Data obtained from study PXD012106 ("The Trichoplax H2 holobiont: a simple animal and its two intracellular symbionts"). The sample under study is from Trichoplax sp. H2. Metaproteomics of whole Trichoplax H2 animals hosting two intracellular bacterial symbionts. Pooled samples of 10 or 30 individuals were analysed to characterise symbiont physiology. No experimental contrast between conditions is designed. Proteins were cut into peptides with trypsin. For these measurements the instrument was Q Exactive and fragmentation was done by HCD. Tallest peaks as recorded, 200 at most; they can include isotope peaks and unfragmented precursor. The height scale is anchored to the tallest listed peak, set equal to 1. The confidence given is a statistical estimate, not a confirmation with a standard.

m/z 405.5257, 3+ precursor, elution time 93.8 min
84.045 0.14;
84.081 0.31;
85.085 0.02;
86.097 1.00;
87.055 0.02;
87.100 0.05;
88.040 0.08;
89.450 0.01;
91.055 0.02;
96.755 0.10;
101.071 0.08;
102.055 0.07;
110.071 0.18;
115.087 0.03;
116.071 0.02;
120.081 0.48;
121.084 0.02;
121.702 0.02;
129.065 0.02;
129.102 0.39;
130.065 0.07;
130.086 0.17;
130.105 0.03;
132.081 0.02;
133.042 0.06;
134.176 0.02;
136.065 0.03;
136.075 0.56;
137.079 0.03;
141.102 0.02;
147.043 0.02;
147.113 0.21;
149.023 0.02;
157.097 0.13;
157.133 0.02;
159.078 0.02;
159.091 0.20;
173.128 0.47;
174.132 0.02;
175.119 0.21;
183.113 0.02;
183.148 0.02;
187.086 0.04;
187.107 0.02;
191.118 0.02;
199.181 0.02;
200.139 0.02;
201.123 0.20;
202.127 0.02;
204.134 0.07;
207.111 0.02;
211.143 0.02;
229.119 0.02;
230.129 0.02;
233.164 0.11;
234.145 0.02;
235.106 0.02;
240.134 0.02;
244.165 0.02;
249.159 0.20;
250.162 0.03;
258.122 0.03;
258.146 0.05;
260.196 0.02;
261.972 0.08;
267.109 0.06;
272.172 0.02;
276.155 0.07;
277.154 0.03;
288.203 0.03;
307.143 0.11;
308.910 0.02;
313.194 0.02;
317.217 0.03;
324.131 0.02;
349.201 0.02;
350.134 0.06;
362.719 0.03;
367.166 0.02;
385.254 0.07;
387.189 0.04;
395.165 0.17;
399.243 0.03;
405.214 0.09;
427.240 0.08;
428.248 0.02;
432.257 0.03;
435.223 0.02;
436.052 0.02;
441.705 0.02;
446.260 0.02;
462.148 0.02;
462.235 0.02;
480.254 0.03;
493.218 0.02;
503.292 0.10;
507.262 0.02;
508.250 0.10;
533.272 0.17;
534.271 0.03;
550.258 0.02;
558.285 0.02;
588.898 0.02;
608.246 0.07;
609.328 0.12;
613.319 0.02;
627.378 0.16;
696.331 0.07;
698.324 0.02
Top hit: HEGAIVDWC(+57.02)K [very high]
Mods: carbamidomethylation on C9
Elemental formula: C53H79N15O16S
Mass error: +0.2 ppm
Share of listed intensity explained: 40%
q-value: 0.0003
Protein match: ERAP1-like C-terminal domain-containing protein (TRIADDRAFT_55466, B3RUZ3)
Measured neutral mass: 1213.555 Da
Order not fixed by the main ion series: H1-E2
Identified fragments: 84.045 = E-H2O immonium | 84.081 = K-NH3 immonium | 85.085 = K-NH3 immonium isotope | 86.097 = L/I immonium | 87.100 = L/I immonium isotope | 88.040 = D immonium | 102.055 = E immonium | 110.071 = H immonium | 129.102 = y(1)-H2O | 130.086 = y(1)-NH3 | 130.105 = y(1)-H2O isotope | 133.042 = C(cam) immonium | 147.113 = y(1) | 159.091 = W immonium | 267.109 = b(2) | 307.143 = y(2) | 324.131 = b(3) | 395.165 = b(4) | 480.254 = a(5) | 493.218 = y(3) | 508.250 = b(5) | 608.246 = y(4)